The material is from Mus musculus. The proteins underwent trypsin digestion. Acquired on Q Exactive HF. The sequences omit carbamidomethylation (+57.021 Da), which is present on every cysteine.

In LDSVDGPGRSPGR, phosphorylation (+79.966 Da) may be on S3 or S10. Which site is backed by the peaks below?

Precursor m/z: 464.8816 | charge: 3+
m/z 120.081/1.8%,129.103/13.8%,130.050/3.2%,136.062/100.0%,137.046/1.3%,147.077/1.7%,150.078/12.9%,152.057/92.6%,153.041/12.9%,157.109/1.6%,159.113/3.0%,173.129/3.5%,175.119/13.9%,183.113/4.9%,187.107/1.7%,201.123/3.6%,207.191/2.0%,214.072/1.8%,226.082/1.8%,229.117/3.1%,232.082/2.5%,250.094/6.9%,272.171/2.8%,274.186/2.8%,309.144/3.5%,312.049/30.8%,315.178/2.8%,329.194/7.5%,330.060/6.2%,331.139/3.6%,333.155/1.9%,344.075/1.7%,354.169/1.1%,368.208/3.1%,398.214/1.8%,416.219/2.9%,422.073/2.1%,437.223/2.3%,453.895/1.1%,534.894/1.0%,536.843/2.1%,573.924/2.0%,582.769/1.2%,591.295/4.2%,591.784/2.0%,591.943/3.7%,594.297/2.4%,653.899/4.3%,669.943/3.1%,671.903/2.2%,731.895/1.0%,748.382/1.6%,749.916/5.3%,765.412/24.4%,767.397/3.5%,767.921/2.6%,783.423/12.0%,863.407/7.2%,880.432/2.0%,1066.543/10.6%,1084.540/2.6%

Fits S3, not S10: y6 2+ at 315.178 and y8 at 783.423. With the modification at S3, the peptide reads LDS(ph)VDGPGRSPGR.

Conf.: probable, 95%
Fragment assignments: {"y1": 175.12, "y3": 329.19, "y6 2+": 315.18, "y8": 783.42, "y11 2+": 582.77, "b2": 229.12, "y1-H2O": 157.11, "y4-H2O": 398.21, "y8-H2O": 765.41, "y9-H2O": 880.43, "y11-H3PO4": 1066.54, "a2": 201.12}